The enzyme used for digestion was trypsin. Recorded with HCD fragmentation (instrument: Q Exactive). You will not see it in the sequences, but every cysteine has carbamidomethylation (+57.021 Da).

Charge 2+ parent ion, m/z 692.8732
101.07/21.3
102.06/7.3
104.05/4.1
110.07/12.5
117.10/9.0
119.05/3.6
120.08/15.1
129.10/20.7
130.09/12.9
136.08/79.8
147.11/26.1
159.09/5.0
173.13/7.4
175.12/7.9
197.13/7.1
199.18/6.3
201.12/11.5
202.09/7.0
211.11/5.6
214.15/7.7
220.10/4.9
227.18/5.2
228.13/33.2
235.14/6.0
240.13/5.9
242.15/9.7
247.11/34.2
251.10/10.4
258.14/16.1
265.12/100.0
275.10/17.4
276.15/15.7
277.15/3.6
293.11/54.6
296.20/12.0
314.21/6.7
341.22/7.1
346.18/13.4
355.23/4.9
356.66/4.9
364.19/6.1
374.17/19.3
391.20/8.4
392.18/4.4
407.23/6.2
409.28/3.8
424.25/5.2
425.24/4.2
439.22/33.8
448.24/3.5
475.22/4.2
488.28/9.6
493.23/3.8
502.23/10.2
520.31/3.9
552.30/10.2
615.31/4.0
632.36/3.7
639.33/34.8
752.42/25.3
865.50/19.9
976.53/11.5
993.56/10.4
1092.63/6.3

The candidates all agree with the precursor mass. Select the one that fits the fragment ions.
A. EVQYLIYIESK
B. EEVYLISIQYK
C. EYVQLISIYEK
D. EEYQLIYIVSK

Option C. Count the b and y ions that match: 4 for A, 1 for B, 11 for C and 1 for D.

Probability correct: 99%
Fragment ions:
mz,ion
147.11,y1
276.15,y2
439.22,y3
552.30,y4
639.33,y5
752.42,y6
865.50,y7
993.56,y8
1092.63,y9
293.11,b2
392.18,b3
129.10,y1-H2O
130.09,y1-NH3
258.14,y2-H2O
976.53,y8-NH3
488.28,y8-H2O++
275.10,b2-H2O
374.17,b3-H2O
502.23,b4-H2O
615.31,b5-H2O
102.06,a1
265.12,a2
364.19,a3
173.13,internal-IS-CO
199.18,internal-LI-CO
201.12,internal-IS
214.15,internal-QL-CO
227.18,internal-LI
228.13,internal-VQ
242.15,internal-QL
277.15,internal-IY
296.20,internal-LIS-H2O
314.21,internal-LIS
341.22,internal-VQL
355.23,internal-QLI
391.20,internal-YVQ
493.23,internal-SIYE
101.07,immonium Q
136.08,immonium Y